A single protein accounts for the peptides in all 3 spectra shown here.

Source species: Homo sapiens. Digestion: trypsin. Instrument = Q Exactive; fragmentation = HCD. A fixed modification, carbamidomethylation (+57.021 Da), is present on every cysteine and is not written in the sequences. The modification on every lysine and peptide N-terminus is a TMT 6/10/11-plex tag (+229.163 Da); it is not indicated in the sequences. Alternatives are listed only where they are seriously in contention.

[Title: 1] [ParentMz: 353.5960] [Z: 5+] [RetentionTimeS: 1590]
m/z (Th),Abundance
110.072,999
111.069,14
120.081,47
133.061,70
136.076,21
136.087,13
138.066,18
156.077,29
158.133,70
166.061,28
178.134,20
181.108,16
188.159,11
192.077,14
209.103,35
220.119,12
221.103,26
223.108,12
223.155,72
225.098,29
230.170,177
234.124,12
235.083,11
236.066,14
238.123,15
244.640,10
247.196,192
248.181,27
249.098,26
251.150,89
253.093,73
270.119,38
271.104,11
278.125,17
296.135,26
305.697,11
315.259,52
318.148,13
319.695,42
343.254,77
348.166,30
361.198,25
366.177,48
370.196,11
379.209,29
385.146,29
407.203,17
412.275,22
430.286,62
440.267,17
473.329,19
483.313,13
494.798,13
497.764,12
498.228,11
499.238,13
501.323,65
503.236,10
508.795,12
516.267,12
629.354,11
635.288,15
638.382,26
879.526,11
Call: ISAHLQHLHLDHN
Chance of being right: 99%
Alternative assignments: nothing close
Fragment matches:
m/z 110.072: immonium H
m/z 133.061: y1
m/z 181.108: internal AH-CO
m/z 209.103: internal AH
m/z 223.155: internal HL-CO
m/z 230.170: intact tag
m/z 251.150: internal HL
m/z 253.093: y2-NH3
m/z 270.119: y2
m/z 278.125: internal SAH-H2O
m/z 296.135: internal SAH
m/z 315.259: a1
m/z 318.148: y5^2+
m/z 319.695: b4^2+
m/z 343.254: b1
m/z 366.177: y6-NH3^2+
m/z 379.209: internal HLQ
m/z 385.146: y3
m/z 412.275: b2-H2O
m/z 430.286: b2
m/z 440.267: b6^2+
m/z 473.329: a3
m/z 483.313: b3-H2O
m/z 498.228: y4
m/z 501.323: b3
m/z 503.236: internal HLDH
m/z 508.795: b7^2+
m/z 516.267: internal HLQH
m/z 635.288: y5
m/z 638.382: b4
m/z 879.526: b6

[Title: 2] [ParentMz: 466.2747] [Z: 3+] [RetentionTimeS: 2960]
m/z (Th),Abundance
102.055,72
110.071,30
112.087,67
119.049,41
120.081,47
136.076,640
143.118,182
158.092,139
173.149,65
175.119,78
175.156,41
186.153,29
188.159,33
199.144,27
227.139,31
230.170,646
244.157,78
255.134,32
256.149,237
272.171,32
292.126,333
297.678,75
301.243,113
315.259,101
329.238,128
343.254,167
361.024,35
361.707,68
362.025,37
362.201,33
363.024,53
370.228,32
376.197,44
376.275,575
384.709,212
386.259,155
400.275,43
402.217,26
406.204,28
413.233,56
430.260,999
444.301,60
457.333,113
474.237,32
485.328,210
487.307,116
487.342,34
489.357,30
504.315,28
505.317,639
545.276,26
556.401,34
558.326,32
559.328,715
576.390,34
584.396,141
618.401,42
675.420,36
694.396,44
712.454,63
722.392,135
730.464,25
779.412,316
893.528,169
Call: ITN[Deamidated]YGIEK
Chance of being right: 99%
Alternative assignments: nothing close
Fragment matches:
m/z 102.055: immonium E
m/z 136.076: immonium Y
m/z 230.170: intact tag
m/z 244.157: y2-H2O^2+
m/z 315.259: a1
m/z 343.254: b1
m/z 376.275: y1
m/z 444.301: b2
m/z 487.307: y2-H2O
m/z 505.317: y2
m/z 559.328: b3
m/z 618.401: y3
m/z 675.420: y4
m/z 694.396: a4
m/z 722.392: b4
m/z 779.412: b5

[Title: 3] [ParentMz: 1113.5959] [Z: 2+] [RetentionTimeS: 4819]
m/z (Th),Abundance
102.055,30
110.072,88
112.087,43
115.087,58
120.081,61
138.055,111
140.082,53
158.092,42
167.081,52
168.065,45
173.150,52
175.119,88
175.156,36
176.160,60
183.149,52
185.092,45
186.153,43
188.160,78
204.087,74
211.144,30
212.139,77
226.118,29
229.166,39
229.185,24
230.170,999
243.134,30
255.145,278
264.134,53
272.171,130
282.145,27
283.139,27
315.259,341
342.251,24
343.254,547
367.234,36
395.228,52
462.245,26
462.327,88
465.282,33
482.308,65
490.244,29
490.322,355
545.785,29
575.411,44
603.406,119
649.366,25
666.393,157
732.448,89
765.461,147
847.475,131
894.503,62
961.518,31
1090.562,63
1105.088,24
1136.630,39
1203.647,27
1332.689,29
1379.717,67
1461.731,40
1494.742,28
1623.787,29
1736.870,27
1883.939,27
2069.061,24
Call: LFLEDNELEEVPSPLPR
Chance of being right: 99%
Alternative assignments: nothing close
Fragment matches:
m/z 102.055: immonium E
m/z 112.087: immonium R-NH3
m/z 120.081: immonium F
m/z 158.092: y1-NH3
m/z 167.081: internal PS-H2O
m/z 175.119: y1
m/z 183.149: internal PL-CO
m/z 185.092: internal PS
m/z 211.144: internal PL
m/z 230.170: intact tag
m/z 243.134: internal LE
m/z 255.145: y2-NH3
m/z 264.134: internal PSP-H2O
m/z 272.171: y2
m/z 282.145: internal PSP
m/z 315.259: a1
m/z 343.254: b1
m/z 395.228: internal PSPL
m/z 462.327: a2
m/z 465.282: y4-NH3
m/z 482.308: y4
m/z 490.322: b2
m/z 575.411: a3
m/z 603.406: b3
m/z 649.366: y6-NH3
m/z 666.393: y6
m/z 732.448: b4
m/z 765.461: y7
m/z 847.475: b5
m/z 894.503: y8
m/z 961.518: b6
m/z 1090.562: b7
m/z 1105.088: precursor-NH3^2+
m/z 1136.630: y10
m/z 1203.647: b8
m/z 1332.689: b9
m/z 1379.717: y12
m/z 1461.731: b10
m/z 1494.742: y13
m/z 1623.787: y14
m/z 1736.870: y15
m/z 1883.939: y16

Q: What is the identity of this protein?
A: Keratocan (KERA, O60938).

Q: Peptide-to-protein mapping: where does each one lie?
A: ITNYGIEK (107-114), LFLEDNELEEVPSPLPR (126-142), ISAHLQHLHLDHN (280-292).

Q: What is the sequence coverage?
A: Coverage 11% (38/352 residues).